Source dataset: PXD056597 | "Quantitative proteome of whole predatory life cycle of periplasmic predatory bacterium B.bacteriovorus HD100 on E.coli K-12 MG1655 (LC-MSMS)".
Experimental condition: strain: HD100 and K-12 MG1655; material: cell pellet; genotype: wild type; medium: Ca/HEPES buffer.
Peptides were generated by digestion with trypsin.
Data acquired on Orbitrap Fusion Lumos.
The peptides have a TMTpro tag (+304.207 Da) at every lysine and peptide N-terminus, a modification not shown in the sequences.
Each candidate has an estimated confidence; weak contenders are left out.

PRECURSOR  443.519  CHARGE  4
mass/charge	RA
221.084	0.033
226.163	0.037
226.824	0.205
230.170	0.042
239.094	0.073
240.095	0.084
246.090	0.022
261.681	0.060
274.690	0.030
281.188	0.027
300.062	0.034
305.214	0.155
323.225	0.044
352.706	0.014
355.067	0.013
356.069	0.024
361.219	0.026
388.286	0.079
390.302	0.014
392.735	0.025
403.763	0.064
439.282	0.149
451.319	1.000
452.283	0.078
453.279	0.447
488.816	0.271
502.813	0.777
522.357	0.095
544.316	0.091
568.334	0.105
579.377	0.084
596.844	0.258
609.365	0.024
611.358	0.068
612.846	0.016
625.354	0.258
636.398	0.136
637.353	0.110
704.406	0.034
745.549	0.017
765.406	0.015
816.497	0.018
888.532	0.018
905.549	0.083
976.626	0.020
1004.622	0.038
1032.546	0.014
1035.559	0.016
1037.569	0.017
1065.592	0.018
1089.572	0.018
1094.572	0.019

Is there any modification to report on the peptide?
No, none to report.

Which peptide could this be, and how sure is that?
  RPYIAVMGGAK (near certain)

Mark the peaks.
226.163 = y1++ | 246.090 = int(MGG) | 261.681 = y2++ | 305.214 = whole tag | 352.706 = b3-NH3++ | 361.219 = b3++ | 451.319 = y1 | 453.279 = b5++ | 502.813 = b6++ | 522.357 = y2 | 568.334 = b7++ | 579.377 = y3 | 596.844 = b8++ | 625.354 = b9++ | 636.398 = y4 | 704.406 = b3-NH3 | 816.497 = b4-H2O | 888.532 = b5-NH3 | 905.549 = b5 | 976.626 = a6 | 1004.622 = b6